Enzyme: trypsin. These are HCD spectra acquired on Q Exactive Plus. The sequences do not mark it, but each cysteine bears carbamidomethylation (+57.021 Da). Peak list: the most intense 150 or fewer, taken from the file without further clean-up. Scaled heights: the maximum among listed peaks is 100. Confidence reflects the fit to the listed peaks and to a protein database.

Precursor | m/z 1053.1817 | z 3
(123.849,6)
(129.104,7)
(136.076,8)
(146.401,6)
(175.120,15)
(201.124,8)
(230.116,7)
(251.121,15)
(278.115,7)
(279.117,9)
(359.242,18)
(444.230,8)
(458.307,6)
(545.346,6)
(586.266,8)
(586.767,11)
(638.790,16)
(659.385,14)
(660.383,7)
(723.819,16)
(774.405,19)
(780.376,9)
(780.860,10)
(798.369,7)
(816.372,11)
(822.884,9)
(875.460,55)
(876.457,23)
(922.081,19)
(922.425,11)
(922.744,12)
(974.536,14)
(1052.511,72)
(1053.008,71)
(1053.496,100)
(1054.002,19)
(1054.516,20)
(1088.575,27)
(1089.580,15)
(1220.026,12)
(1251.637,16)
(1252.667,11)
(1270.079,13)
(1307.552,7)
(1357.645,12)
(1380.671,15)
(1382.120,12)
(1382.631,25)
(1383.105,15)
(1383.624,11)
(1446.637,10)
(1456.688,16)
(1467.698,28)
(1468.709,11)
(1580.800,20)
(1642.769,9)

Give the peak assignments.
136.076 (imm. Y), 175.120 (y1), 201.124 (LS internal), 230.116 (b2), 278.115 (YN internal), 359.242 (y3), 458.307 (y4), 545.346 (y5), 659.385 (y6), 660.383 (y6 13C), 774.405 (y7), 798.369 (b8-H2O), 816.372 (b8), 875.460 (y8), 876.457 (y8 13C), 974.536 (y9), 1088.575 (y10), 1089.580 (y10 13C), 1251.637 (y11), 1380.671 (y12), 1446.637 (b15-H2O), 1467.698 (y13), 1468.709 (y13 13C), 1580.800 (y14)

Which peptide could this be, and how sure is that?
QTAEESGITNSASSTLLSEYNVTN(deam)NSVALR 0.85